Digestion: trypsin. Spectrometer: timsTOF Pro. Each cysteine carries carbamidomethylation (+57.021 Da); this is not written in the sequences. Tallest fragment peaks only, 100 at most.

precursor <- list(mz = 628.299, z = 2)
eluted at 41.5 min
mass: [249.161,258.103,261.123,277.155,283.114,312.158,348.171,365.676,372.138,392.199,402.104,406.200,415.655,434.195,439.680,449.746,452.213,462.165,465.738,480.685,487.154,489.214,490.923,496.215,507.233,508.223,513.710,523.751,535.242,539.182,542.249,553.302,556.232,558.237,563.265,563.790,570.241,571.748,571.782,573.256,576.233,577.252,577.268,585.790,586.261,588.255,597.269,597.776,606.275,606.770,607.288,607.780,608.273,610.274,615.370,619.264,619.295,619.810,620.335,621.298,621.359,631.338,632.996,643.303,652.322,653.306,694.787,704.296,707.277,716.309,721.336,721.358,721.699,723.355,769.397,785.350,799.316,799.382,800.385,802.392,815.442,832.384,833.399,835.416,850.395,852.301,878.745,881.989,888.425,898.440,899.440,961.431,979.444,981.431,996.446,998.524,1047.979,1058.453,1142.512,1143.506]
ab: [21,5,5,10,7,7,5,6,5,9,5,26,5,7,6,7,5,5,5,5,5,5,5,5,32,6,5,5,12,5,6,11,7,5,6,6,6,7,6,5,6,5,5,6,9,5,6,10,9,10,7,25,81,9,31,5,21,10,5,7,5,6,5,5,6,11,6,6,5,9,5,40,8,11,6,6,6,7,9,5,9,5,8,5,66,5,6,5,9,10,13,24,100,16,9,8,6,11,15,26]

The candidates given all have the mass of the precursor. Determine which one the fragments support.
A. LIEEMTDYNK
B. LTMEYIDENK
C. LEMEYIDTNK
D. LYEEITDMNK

Candidate D, LYEEITDMNK.

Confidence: confident, 99%
Identified fragments: 249.161: a2, 277.155: b2, 392.199: y3, 406.200: b3, 462.165: int. TDMN, 489.214: y4-18, 507.233: y4, 535.242: b4, 571.748: y9(2+), 608.273: y5, 619.295: parent-18(2+), 721.358: y6, 832.384: y7-18, 850.395: y7, 961.431: y8-18, 979.444: y8, 1142.512: y9